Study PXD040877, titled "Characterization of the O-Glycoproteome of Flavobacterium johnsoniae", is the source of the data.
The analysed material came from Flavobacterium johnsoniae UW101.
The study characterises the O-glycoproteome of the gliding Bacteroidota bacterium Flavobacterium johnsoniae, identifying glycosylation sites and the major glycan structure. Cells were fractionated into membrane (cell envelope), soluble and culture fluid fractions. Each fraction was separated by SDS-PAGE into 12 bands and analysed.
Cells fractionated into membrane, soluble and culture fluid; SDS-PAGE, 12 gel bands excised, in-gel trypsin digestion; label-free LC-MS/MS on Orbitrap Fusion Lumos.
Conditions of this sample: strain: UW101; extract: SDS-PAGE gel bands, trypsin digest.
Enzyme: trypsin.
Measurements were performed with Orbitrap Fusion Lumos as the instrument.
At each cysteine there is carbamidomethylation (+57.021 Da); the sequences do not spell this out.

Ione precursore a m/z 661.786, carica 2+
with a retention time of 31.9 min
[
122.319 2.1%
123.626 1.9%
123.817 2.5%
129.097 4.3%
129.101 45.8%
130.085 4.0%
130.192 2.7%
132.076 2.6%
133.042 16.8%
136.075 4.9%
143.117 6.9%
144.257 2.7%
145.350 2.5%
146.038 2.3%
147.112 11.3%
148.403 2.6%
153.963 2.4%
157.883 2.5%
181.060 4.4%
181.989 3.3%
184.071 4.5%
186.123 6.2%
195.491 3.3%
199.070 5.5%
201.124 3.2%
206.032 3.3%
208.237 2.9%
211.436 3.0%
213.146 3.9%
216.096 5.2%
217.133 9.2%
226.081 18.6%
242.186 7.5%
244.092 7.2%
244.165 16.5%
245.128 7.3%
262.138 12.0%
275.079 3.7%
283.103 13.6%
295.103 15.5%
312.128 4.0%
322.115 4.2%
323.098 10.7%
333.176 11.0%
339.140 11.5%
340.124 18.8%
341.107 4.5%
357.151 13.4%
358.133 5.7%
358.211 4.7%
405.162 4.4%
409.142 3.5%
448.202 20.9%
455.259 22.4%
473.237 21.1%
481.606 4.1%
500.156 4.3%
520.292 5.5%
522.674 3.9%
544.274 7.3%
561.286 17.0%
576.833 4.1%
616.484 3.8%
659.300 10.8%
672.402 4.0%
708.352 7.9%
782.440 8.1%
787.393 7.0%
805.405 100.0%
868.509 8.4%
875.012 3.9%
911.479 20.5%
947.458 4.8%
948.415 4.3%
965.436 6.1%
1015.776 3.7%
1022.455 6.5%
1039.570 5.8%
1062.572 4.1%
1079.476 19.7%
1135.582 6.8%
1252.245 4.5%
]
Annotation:
147.112 → y(1)
262.138 → y(2)
333.176 → y(3)
448.202 → y(4)
561.286 → y(5)
708.352 → y(6)
805.405 → y(7)
965.436 → y(8)
1022.455 → y(9)
1079.476 → y(10)
244.092 → b(2)
358.133 → b(4)
129.101 → y(1)-H2O
130.085 → y(1)-NH3
787.393 → y(7)-H2O
948.415 → y(8)-NH3
226.081 → b(2)-H2O
283.103 → b(3)-H2O
340.124 → b(4)-H2O
341.107 → b(4)-NH3
500.156 → b(5)-H2O
216.096 → a(2)
217.133 → int PF-CO
245.128 → int PF
275.079 → int GGC
358.211 → int PFL
473.237 → int PFLD
544.274 → int PFLDA
659.300 → int PFLDAD
133.042 → imm. C(cam)
Best candidate: ENGGCPFLDADK
ID confidence: near certain, 99%
Modified residues: only the fixed ones | Chemical formula: C55H83N15O21S | Intensity explained: 59% | Backbone bonds with an ion: 10 of 11 | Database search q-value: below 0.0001 | Order not shown by the fragments: E1-N2
Further peaks fit a co-eluting peptide: GILKEDVIPNPK, 2+, precursor 661.89. Ions: y(2) 244.165, y(4) 455.259, y(7) 782.440, b(8) 868.509, y(8) 911.479, y(9) 1039.570